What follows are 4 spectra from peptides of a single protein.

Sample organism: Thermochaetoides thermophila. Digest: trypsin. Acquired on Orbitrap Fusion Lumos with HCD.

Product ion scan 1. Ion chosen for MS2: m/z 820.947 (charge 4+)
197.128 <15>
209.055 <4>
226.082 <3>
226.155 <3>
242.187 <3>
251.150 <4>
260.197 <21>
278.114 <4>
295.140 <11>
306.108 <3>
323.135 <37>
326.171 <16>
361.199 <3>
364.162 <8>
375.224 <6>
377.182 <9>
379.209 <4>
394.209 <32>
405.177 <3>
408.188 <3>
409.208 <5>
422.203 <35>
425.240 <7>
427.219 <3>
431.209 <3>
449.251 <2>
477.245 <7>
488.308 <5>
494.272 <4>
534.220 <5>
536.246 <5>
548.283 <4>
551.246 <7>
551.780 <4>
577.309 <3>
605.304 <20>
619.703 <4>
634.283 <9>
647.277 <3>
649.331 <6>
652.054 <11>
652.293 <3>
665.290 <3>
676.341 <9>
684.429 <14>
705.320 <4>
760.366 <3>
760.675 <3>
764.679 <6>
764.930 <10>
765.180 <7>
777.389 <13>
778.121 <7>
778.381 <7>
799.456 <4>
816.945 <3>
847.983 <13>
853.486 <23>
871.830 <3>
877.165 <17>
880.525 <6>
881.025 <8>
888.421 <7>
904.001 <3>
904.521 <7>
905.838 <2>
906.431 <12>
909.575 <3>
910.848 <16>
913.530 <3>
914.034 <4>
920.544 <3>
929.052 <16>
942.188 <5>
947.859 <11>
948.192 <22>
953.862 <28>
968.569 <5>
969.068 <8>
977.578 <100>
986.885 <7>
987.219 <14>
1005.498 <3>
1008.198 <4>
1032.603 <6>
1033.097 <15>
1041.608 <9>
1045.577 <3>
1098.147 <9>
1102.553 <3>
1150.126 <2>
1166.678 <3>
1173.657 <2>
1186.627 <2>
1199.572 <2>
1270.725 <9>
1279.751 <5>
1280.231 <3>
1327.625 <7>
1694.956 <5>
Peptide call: (pyro)-QNPVETAPEHLQPPPVQRPTTAPKPVIDLK
Assignment confidence: high, 99%
Ions assigned: 977.578 [y18++]; 323.135 [b3]; 422.203 [b4]; 394.209 [a4]; 953.862 [y26+++]; 853.486 [y23+++]; 260.197 [y2]; 605.304 [int(PEHLQ)]; 877.165 [y24+++]; 910.848 [y25+++]; 929.052 [y17++]; 326.171 [int(PVE)]; 197.128 [int(PV)]; 1033.097 [y19-NH3++]; 684.429 [y6]; 987.219 [y27+++ isotope]; 652.054 [y18+++]; 295.140 [a3]; 764.930 [y28++++ isotope]; 1270.725 [y23-H2O++]; 1098.147 [y20++]; 1041.608 [y19++]; 634.283 [b6-H2O]; 969.068 [y18-NH3++]; 364.162 [int(PEH)]; 881.025 [y16++ isotope]; 551.246 [b5]; 477.245 [int(PEHL)]; 765.180 [y28++++ 2nd isotope]; 778.121 [y21+++]; 1327.625 [b12]; 425.240 [int(PVID)]; 986.885 [y27+++]; 880.525 [y16++]; 375.224 [y3]; 764.679 [y28++++]; 1032.603 [y19-H2O++]; 968.569 [y18-H2O++]; 1279.751 [y12]; 488.308 [y4]; 534.220 [b5-NH3]; 619.703 [y17+++]; 379.209 [int(HLQ)]; 251.150 [int(HL)]; 705.320 [b7-H2O]; 209.055 [b2-NH3]; 427.219 [int(PVET)]; 652.293 [b6]; 405.177 [b4-NH3]; 226.155 [int(PK)]; 226.082 [b2]; 909.575 [y8]; 1166.678 [y21++]; 242.187 [y2-H2O]; 306.108 [b3-NH3]; 920.544 [y17-NH3++]; 1199.572 [b11]

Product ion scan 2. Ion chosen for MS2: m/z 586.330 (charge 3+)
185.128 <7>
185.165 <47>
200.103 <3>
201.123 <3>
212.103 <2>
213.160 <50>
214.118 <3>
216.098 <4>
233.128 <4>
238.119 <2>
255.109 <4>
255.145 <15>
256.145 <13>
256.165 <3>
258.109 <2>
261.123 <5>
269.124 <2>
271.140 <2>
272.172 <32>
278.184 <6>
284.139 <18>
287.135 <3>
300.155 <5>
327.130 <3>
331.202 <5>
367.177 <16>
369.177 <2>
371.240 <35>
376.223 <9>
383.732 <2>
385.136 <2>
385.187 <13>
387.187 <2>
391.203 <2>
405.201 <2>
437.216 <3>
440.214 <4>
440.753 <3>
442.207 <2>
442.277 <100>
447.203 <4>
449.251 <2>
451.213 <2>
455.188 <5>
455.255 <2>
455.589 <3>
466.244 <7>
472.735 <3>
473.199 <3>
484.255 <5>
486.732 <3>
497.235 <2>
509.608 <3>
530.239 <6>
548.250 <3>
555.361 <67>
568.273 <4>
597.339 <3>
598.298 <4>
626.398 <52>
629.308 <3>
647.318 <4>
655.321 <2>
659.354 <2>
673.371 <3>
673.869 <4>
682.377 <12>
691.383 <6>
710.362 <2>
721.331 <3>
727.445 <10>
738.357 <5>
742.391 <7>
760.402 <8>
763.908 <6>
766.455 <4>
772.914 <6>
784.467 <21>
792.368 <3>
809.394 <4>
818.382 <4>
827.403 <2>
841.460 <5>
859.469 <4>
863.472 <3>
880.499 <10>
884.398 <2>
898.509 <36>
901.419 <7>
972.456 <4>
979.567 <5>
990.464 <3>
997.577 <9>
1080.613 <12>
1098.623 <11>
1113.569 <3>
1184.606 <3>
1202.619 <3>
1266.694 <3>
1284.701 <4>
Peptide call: LVYPWTVNGTALAVPR
Assignment confidence: high, 99%
Ions assigned: 442.277 [y4]; 555.361 [y5]; 626.398 [y6]; 213.160 [b2]; 185.165 [a2]; 898.509 [y9]; 371.240 [y3]; 272.172 [y2]; 784.467 [y8]; 284.139 [int(PW)]; 367.177 [int(PWT-H2O)]; 255.145 [y2-NH3]; 385.187 [int(PWT)]; 256.145 [int(PW-CO)]; 1080.613 [y11-H2O]; 682.377 [y13-H2O++]; 1098.623 [y11]; 727.445 [y7]; 880.499 [y9-H2O]; 376.223 [b3]; 997.577 [y10]; 760.402 [b6]; 185.128 [int(AL)]; 742.391 [b6-H2O]; 763.908 [y14-H2O++]; 691.383 [y13++]; 278.184 [y5++]; 772.914 [y14++]; 979.567 [y10-H2O]; 484.255 [int(PWTV)]; 841.460 [b7-H2O]; 261.123 [int(YP)]; 766.455 [y8-H2O]; 859.469 [b7]; 233.128 [int(YP-CO)]; 447.203 [int(YPW)]; 598.298 [int(PWTVN)]; 1284.701 [y12]; 548.250 [int(YPWT)]; 440.753 [y9-H2O++]; 201.123 [int(TV)]; 256.165 [int(ALA)]; 1266.694 [y12-H2O]; 1202.619 [b11]; 1184.606 [b11-H2O]; 1113.569 [b10-H2O]; 214.118 [int(VN)]; 655.321 [int(PWTVNG)]; 271.140 [int(VNG)]; 383.732 [y8-H2O++]; 659.354 [b5]

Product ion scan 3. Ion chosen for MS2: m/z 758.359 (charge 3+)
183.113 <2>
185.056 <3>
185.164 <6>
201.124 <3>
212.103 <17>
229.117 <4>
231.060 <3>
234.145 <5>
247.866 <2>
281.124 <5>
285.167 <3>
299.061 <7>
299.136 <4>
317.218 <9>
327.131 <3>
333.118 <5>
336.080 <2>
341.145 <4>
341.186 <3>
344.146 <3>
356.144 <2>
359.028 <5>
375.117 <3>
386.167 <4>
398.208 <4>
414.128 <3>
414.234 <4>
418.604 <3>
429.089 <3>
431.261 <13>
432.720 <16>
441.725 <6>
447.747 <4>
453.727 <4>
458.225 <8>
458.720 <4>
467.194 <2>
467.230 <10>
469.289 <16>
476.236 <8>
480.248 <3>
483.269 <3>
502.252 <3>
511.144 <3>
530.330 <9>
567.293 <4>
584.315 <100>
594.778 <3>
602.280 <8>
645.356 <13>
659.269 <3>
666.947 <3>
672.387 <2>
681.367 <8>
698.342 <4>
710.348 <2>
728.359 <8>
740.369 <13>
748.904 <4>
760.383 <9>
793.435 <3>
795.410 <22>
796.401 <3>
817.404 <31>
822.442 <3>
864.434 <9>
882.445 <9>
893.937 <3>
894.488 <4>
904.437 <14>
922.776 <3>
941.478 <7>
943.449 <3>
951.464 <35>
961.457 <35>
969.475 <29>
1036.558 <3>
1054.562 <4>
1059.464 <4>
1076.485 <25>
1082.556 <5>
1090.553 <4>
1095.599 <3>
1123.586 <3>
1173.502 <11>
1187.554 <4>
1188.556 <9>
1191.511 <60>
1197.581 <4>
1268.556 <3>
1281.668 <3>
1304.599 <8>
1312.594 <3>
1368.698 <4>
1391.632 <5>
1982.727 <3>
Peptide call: RQLADPNSSIDDGSGDDVNGLK
Assignment confidence: high, 99%
Ions assigned: 584.315 [b5]; 1191.511 [y12]; 961.457 [y10]; 951.464 [b9-H2O]; 817.404 [y8]; 969.475 [b9]; 1076.485 [y11]; 795.410 [b7]; 212.103 [int(PN)]; 432.720 [b8-H2O++]; 469.289 [b4]; 904.437 [y9]; 645.356 [y6]; 431.261 [y4]; 1173.502 [y12-H2O]; 530.330 [y5]; 864.434 [b8-H2O]; 317.218 [y3]; 760.383 [y7]; 882.445 [b8]; 1304.599 [y13]; 476.236 [b9-H2O++]; 681.367 [b6]; 941.478 [a9]; 441.725 [b8++]; 281.124 [int(PNS-H2O)]; 1391.632 [y14]; 1082.556 [b10]; 398.208 [b7++]; 1197.581 [b11]; 229.117 [int(ID)]; 299.136 [int(PNS)]; 1054.562 [a10]; 386.167 [int(PNSS)]; 1059.464 [y11-NH3]; 414.234 [y4-NH3]; 567.293 [b5-NH3]; 943.449 [y10-H2O]; 201.124 [int(SI)]; 327.131 [int(DPN)]; 375.117 [int(DDGS)]; 341.186 [b6++]; 285.167 [b2]; 344.146 [int(IDD)]; 231.060 [int(DD)]; 183.113 [int(SI-H2O)]

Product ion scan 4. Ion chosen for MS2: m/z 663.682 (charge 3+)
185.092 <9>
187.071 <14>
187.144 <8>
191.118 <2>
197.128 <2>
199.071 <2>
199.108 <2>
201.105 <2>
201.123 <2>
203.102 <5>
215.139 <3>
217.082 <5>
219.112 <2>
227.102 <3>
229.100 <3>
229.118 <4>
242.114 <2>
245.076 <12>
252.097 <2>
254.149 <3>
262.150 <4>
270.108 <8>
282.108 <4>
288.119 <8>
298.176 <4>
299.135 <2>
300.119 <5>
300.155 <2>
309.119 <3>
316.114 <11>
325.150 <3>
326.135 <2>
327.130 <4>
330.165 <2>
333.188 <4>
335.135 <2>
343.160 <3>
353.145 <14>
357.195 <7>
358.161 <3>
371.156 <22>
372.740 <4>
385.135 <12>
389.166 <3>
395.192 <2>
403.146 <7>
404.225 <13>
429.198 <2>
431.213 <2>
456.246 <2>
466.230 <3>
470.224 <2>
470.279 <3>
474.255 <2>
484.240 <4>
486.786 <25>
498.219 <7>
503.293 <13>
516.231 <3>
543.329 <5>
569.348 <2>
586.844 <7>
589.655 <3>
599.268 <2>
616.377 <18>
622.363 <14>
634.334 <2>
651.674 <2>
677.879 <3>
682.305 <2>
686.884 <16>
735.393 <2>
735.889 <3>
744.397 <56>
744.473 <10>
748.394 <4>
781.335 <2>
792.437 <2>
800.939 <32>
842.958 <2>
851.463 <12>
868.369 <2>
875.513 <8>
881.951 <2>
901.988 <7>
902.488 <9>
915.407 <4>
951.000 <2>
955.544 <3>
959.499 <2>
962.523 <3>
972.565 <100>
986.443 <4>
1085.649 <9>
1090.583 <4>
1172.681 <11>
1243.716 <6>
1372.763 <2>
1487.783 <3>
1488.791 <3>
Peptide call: ADTTIDEASLPMKLVAASR
Assignment confidence: high, 99%
Ions assigned: 972.565 [y9]; 744.397 [y14++]; 800.939 [y15++]; 486.786 [y9++]; 371.156 [b4-H2O]; 616.377 [y6]; 686.884 [y13++]; 622.363 [y12++]; 187.071 [b2]; 404.225 [y4]; 503.293 [y5]; 851.463 [y16++]; 245.076 [int(DE)]; 1172.681 [y11]; 316.114 [int(DEA)]; 744.473 [y7]; 1085.649 [y10]; 902.488 [y17++ isotope]; 185.092 [int(TT-H2O)]; 288.119 [b3]; 270.108 [b3-H2O]; 875.513 [y8]; 187.144 [int(TI-CO)]; 901.988 [y17++]; 357.195 [int(PMK)]; 586.844 [y11++]; 403.146 [int(DEAS)]; 1243.716 [y12]; 543.329 [y10++]; 217.082 [int(DT)]; 203.102 [int(TT)]; 262.150 [y2]; 484.240 [b5-H2O]; 229.118 [int(ID)]; 333.188 [y3]; 298.176 [int(SLP)]; 372.740 [y7++]; 358.161 [int(IDE)]; 470.279 [int(LPMK)]; 389.166 [b4]; 229.100 [int(PM)]; 677.879 [y13-H2O++]; 215.139 [int(TI)]; 1488.791 [y14 isotope]; 1487.783 [y14]; 735.889 [y14-NH3++]; 955.544 [y9-NH3]; 330.165 [int(TID)]; 569.348 [int(PMKLV)]; 735.393 [y14-H2O++]; 959.499 [y18++]; 1372.763 [y13]; 201.105 [int(PM-CO)]; 199.071 [int(DT-H2O)]; 201.123 [int(SL)]; 431.213 [int(DTTI)]; 599.268 [b6-H2O]; 197.128 [int(TI-H2O)]; 429.198 [int(IDEA)]; 842.958 [y16-NH3++]

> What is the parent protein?
serine--tRNA ligase (CTHT_0007410, G0RYP4, Chaetomium thermophilum).

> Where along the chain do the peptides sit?
QNPVETAPEHLQPPPVQRPTTAPKPVIDLK (49-78), RQLADPNSSIDDGSGDDVNGLK (132-153), ADTTIDEASLPMKLVAASR (342-360), LVYPWTVNGTALAVPR (482-497).

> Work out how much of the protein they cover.
87 of 535 residues covered (16%).